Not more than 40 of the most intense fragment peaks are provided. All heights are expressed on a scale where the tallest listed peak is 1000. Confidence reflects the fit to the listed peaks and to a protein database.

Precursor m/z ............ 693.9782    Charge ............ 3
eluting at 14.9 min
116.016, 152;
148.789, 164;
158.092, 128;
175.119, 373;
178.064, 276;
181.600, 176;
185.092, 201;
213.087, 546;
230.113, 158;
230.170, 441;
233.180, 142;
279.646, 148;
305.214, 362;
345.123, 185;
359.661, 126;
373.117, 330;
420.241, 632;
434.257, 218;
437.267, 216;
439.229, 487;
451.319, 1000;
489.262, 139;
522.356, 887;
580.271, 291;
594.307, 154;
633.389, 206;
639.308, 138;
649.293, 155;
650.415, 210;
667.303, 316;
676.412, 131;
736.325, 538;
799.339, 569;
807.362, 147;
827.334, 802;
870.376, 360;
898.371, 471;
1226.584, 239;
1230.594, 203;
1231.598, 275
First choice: (+304.21)-DC(+57.02)SC(+57.02)APDC(+57.02)C(+57.02)QAK(+304.21) [high, 99%]
PTMs: a TMTpro tag on the N-terminus, carbamidomethylation on C2, carbamidomethylation on C4, carbamidomethylation on C8, carbamidomethylation on C9 and a TMTpro tag on K12
Theoretical neutral mass: 2078.9139 Da
Share of listed intensity explained: 59%
Cleavages seen: 8 of 11
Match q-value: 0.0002
From protein: Alanine--glyoxylate aminotransferase 2, mitochondrial (Agxt2, Q3UEG6)
Species: Mus musculus
Stretches of unproven order: P6-C9
Peak assignments: internal PD-CO at 185.092, internal PD at 213.087, tag ion at 305.214, internal PDC(+57.02) at 373.117, b1 at 420.241, y1 at 451.319, y2 at 522.356, b2 at 580.271, y3-NH3 at 633.389, a3 at 639.308, b3-H2O at 649.293, y3 at 650.415, b3 at 667.303, a4 at 799.339, b4 at 827.334, a5 at 870.376, b5 at 898.371

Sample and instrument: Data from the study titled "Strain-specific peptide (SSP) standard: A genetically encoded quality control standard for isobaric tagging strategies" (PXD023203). The sample analysed here came from Mus musculus. Experimental condition: material: liver; mixed channels: liver from 8 mouse strains (129S1/SvImJ, A/J, C57BL/6J, CAST/EiJ, NOD/ShiLtJ, NZO/HlLtJ, PWK/PhJ, WSB/EiJ). The enzyme used for digestion was trypsin. Recorded with HCD fragmentation (instrument: Orbitrap Eclipse).